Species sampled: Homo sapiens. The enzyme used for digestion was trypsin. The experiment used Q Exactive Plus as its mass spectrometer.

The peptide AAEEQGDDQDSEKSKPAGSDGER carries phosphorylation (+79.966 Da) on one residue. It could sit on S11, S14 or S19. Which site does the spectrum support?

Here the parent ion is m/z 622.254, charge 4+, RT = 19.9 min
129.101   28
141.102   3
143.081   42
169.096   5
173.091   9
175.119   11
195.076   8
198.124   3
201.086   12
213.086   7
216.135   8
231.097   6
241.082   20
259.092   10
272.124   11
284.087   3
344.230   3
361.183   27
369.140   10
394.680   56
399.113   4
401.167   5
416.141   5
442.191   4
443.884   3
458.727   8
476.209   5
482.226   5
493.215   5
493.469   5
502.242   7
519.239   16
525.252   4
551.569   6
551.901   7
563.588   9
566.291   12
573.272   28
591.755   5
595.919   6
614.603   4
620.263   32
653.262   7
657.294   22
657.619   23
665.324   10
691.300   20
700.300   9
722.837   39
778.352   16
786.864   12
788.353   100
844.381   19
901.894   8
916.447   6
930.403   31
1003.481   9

site: S11 | peptide: AAEEQGDDQDS(+79.97)EKSKPAGSDGER. It is S11, and not S14, that fits y10^2+ at 502.242, y11^2+ at 566.291 and y10 at 1003.481. On the basis of y8^2+ at 394.680, y6 at 620.263 and y8 at 788.353, the site that fits is S11, not S19.

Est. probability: 99%
Peak labels: {"y1": 175.119, "y3": 361.183, "y4": 476.209, "y6": 620.263, "y7": 691.300, "y8": 788.353, "y8^2+": 394.680, "y9": 916.447, "y9^2+": 458.727, "y10": 1003.481, "y10^2+": 502.242, "y11^2+": 566.291, "y16^3+": 595.919, "y18^3+": 653.262, "b2": 143.081, "b3": 272.124, "b4": 401.167, "y13-H3PO4^2+": 665.324, "y14-H3PO4^2+": 722.837, "y15-H3PO4^2+": 786.864, "y16-H3PO4^2+": 844.381, "y17-H3PO4^2+": 901.894, "y18-H3PO4^2+": 930.403, "int(PA-CO)": 141.102, "int(PA)": 169.096, "int(AE-CO)": 173.091, "int(KS-H2O)": 198.124, "int(AE)": 201.086, "int(KS)": 216.135, "int(EE-CO)": 231.097, "int(EE-H2O)": 241.082, "int(EE)": 259.092, "int(KSK)": 344.230, "int(QGDD)": 416.141}